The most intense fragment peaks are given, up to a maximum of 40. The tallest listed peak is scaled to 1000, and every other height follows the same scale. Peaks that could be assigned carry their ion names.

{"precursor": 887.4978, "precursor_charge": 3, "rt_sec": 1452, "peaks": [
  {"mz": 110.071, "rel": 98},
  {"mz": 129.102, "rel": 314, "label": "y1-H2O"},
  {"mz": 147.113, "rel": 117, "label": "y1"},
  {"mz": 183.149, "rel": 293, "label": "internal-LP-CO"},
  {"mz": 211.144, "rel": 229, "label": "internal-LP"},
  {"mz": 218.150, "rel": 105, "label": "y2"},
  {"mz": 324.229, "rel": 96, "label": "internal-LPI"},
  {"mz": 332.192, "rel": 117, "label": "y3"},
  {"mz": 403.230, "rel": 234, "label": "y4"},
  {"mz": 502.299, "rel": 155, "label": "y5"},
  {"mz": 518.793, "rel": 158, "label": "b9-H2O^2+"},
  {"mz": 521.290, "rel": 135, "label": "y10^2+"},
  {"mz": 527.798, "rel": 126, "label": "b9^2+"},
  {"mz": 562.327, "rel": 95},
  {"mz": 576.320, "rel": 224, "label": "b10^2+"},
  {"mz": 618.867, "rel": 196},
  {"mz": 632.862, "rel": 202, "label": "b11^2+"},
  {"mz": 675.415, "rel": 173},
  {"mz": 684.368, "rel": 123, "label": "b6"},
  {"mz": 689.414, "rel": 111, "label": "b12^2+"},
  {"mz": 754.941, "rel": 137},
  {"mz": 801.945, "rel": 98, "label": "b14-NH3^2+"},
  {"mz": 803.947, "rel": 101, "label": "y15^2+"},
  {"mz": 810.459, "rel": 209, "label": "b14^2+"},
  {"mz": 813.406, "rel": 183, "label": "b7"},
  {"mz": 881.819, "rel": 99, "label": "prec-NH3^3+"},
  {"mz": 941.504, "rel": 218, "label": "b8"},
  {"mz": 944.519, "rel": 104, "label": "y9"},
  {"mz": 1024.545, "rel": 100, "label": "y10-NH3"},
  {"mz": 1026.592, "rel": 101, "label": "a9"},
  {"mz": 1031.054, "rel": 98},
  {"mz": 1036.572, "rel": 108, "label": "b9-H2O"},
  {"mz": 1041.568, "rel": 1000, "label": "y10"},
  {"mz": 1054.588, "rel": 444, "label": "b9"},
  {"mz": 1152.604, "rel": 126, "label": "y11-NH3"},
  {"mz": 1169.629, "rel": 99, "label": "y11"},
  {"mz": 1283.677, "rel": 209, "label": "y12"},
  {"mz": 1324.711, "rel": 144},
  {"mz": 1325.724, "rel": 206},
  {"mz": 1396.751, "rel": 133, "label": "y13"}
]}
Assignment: GLDRIEEKLPILNQPTNQVVANAK [99%]
Modifications: none; Elemental formula: C116H198N34O37; Precursor mass error: +2.2 ppm; Bonds covered: 15 of 23; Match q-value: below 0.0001; Precursor neutral mass: 2659.472 Da

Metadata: Digestion: trypsin. Acquisition instrument: Orbitrap Exploris 480.